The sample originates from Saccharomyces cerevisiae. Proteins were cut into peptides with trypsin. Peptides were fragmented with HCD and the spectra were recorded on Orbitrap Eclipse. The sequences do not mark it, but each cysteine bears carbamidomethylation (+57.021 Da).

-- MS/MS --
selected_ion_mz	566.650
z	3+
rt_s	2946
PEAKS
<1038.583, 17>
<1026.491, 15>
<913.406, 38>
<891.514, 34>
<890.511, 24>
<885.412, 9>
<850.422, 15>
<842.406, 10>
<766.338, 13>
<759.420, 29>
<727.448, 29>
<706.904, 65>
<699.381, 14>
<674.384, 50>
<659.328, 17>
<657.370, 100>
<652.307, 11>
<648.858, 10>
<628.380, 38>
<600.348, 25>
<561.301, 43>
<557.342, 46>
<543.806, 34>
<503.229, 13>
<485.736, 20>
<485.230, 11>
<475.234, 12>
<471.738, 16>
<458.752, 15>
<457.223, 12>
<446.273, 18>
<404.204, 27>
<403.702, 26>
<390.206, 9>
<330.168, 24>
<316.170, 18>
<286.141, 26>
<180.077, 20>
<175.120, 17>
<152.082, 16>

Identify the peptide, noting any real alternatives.
DGLVNLK[+42.0106]SSNSLRPR
P(correct): 0.99
Lower-ranked matches: none in contention

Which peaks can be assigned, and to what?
[(175.120, "y1"), (458.752, "y8²⁺"), (543.806, "y9²⁺"), (600.348, "y10²⁺"), (657.370, "y11²⁺"), (706.904, "y12²⁺"), (286.141, "b3"), (648.858, "y11-NH3²⁺")]

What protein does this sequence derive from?
Vesicular-fusion protein SEC18 (SEC18, P18759), residues 211 to 225.